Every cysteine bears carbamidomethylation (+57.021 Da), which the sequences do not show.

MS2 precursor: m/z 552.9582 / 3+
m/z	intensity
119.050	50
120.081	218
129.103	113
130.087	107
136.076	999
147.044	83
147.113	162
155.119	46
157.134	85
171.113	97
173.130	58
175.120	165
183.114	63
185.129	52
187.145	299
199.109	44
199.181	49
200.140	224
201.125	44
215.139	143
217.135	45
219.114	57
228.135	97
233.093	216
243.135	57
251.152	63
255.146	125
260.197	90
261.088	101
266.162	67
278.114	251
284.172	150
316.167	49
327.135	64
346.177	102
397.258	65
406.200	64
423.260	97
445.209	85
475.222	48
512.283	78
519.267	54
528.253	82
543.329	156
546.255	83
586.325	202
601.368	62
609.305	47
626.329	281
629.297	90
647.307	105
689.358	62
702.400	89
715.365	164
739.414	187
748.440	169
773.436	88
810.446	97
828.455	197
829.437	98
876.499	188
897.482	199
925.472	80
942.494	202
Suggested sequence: TPFAETLSAINDLHK, 0.99
PTMs: none
Molecular formula: C74H117N19O24
Calculated mass: 1655.8519 Da
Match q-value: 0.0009
Protein match: NADP-dependent oxidoreductase domain-containing protein (SMACR_09251, A0A8S8ZJJ8)
Measured neutral mass: 1655.853 Da
Stretches of unproven order: T1-P2, A4-E5
Peaks accounted for: 147.11 is y1; 284.17 is y2; 397.26 is y3; 512.28 is y4; 626.33 is y5; 739.41 is y6; 810.45 is y7; 897.48 is y8; 199.11 is b2; 346.18 is b3; 546.26 is b5; 647.31 is b6; 129.10 is y1-H2O; 130.09 is y1-NH3; 266.16 is y2-H2O; 609.31 is y5-NH3; 528.25 is b5-H2O; 629.30 is b6-H2O; 171.11 is a2; 316.17 is PFA internal; 445.21 is PFAE internal; 120.08 is imm. F

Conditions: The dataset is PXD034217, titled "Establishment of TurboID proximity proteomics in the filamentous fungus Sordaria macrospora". Source organism: Sordaria macrospora. Experimental condition: material: mycelium; medium: Sordaria Westergaard's medium with 50 nM biotin and 40 mg/L arginine; time: 4 days growth; treatment: biotin boost 10 µM, 30 min; extract: biotin affinity purification (Strep-Tactin). The protease used was trypsin. Spectra were acquired on Q Exactive HF. The peak lists were processed by MaxQuant, which moves fragments of known charge to their 1+ m/z.